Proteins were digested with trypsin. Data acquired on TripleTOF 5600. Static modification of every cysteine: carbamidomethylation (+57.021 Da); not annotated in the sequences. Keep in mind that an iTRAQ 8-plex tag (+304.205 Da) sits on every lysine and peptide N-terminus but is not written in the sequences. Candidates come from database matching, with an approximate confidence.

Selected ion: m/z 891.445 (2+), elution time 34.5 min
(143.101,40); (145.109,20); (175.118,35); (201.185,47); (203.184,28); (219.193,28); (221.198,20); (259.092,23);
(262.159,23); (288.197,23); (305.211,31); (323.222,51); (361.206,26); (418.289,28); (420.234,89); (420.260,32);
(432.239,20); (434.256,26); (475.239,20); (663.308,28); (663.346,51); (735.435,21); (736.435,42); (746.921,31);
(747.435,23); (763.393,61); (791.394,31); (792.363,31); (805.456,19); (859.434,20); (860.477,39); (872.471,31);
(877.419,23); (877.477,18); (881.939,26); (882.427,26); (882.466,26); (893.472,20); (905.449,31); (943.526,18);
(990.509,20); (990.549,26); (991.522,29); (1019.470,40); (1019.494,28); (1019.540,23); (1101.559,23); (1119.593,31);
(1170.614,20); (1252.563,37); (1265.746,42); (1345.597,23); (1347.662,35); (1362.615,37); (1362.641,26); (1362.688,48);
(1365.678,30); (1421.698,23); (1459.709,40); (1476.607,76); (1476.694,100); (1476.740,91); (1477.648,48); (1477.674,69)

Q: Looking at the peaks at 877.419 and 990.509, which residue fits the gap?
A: The two peaks differ by 113.090; this matches leucine or isoleucine (L/I), residue mass 113.084.

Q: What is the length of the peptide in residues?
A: The peptide has 12 residues.

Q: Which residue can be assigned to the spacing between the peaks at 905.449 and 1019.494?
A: The difference is 114.045, which corresponds to asparagine (N), residue mass 114.043.

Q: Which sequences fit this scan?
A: DQDELNPYAAWR (0.99)

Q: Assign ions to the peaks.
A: y1 (175.118), cleaved tag (305.211), b1 (420.234), y3 (432.239), y6 (763.393), b4 (792.363), y7 (877.419), parent-H2O++ (882.427), b5 (905.449), y8 (990.509), b6 (1019.494), y9-H2O (1101.559), y11-NH3 (1345.597), y11 (1362.641), b10 (1421.698)

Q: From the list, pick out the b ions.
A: b1, b4, b5, b6 and b10.